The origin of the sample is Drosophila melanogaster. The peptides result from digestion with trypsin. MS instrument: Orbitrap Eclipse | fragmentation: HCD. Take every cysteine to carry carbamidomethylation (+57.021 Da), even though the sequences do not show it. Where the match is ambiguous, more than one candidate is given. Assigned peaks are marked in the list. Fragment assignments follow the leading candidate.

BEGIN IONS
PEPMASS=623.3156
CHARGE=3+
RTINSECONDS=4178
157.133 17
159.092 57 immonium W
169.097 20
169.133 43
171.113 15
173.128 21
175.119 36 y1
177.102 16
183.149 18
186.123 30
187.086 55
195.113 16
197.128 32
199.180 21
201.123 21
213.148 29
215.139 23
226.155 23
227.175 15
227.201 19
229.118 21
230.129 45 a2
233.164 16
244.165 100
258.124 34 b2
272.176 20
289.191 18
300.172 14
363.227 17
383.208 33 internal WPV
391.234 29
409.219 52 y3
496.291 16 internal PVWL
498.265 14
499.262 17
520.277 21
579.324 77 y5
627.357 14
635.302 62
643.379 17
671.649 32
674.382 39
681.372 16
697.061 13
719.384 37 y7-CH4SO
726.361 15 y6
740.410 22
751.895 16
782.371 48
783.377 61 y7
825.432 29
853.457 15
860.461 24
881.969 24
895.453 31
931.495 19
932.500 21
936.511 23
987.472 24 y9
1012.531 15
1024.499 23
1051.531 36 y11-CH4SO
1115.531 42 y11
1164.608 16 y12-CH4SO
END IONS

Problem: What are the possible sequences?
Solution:
1. AWPVWLGAGFGM[+15.9949]GIAYR (prob. 99%)